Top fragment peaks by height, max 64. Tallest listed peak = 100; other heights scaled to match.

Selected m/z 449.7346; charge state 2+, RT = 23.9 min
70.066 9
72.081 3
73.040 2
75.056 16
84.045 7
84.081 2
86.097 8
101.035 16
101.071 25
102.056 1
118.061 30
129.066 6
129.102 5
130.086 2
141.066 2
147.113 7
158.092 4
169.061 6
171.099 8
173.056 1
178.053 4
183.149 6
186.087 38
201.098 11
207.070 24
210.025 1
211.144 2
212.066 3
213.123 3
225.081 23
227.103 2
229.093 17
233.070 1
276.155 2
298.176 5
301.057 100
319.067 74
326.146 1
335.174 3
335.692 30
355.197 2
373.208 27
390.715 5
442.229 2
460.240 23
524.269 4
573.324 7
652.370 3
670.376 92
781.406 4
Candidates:
#1 (carb)-GQPLSPEK: 85%
Modifications: carbamylation on the N-terminus
Chemical formula: C38H63N11O14
Intensity explained: 49%
Bond coverage: 7 of 7
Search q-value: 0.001
Protein match: Immunoglobulin heavy constant mu (IGHM, P01871)
Position in protein: 369-376
Residues the ladder does not order: none
Ions assigned:
70.07  imm. P
73.04  a1
84.05  imm. E-H2O
84.08  imm. K-NH3
86.10  imm. L/I
101.04  b1
101.07  imm. Q
102.06  imm. E
129.10  y1-H2O
130.09  y1-NH3
147.11  y1
183.15  int. PL-CO
201.10  a2
211.14  int. PL
212.07  b2-NH3
227.10  int. PE
229.09  b2
276.16  y2
298.18  int. PLS
326.15  b3
335.69  y6^2+
355.20  y3-H2O
373.21  y3
390.72  y7-H2O^2+
442.23  y4-H2O
460.24  y4
524.27  int. PLSPE
573.32  y5
652.37  y6-H2O
670.38  y6
781.41  y7-NH3

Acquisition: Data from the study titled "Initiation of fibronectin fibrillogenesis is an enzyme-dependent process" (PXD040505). The sample under study is from Homo sapiens. The study asks whether fibronectin fibril formation starts with an enzyme-dependent step before force transmission, namely fibronectin oxidation by lysyl oxidase family members. Mass spectrometry was used to detect oxidation of lysine residues on fibronectin. For digestion, trypsin was used. The method of fragmentation was HCD.